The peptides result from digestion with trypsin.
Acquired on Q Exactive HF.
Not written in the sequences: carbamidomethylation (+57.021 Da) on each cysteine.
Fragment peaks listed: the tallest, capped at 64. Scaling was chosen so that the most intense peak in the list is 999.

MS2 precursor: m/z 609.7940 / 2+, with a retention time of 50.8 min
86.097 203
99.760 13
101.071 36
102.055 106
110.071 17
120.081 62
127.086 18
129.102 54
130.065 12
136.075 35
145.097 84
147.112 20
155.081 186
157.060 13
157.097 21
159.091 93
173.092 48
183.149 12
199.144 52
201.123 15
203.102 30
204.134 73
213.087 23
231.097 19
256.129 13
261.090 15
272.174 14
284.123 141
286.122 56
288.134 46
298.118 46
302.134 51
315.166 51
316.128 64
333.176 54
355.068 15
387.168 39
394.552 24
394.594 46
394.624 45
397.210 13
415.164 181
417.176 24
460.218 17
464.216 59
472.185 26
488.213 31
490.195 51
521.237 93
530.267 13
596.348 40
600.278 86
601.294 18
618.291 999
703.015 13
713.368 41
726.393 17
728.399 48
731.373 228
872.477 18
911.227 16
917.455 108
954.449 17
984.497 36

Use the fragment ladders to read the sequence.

The precursor sits at m/z 609.7940 with charge 2+, so the neutral mass is 1217.573 Da.

y series | from C-terminus | start H2O + H+ (19.018):
y1 147.112: +128.094 = K
y2 204.134: +57.022 = G
y3 333.176: +129.042 = E
y4 464.216: +131.040 = M
y5 521.237: +57.021 = G
y6 618.291: +97.054 = P
y7 731.373: +113.082 = L/I
y8 917.455: +186.082 = W
From the final y ion to the whole peptide (MH+): 301.13 = possibly D + W

b series read N-terminus first; origin at a proton (1.007):
b2 173.092: +172.085 = possibly A + T
b3 302.134: +129.042 = E
b4 488.213: +186.079 = W
b5 601.294: +113.081 = L/I

Result: <172.085>EWLPGMEGK, incomplete where a mass is shown. I and L are not distinguished.

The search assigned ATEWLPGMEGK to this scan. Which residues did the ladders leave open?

The gap of 172.085 is AT, calculated 172.085.
The whole peptide comes to 1217.575 Da, against 1217.573 measured.

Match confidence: 0.99
Annotation:
147.11: y1 +K
204.13: y2 +G
333.18: y3 +E
464.22: y4 +M
521.24: y5 +G
618.29: y6 +P
731.37: y7 +L
917.46: y8 +W
173.09: b2 +AT
302.13: b3 +E
488.21: b4 +W
601.29: b5 +L
129.10: y1-H2O
315.17: y3-H2O
600.28: y6-H2O
713.37: y7-H2O
155.08: b2-H2O
284.12: b3-H2O
145.10: a2
460.22: a4
203.10: int. TE-CO
213.09: int. TE-H2O
231.10: int. TE
261.09: int. ME
286.12: int. PGM
288.13: int. EW-CO
298.12: int. EW-H2O
316.13: int. EW
415.16: int. PGME
417.18: int. TEW
472.19: int. PGMEG
86.10: L/I immonium
102.06: E immonium
159.09: W immonium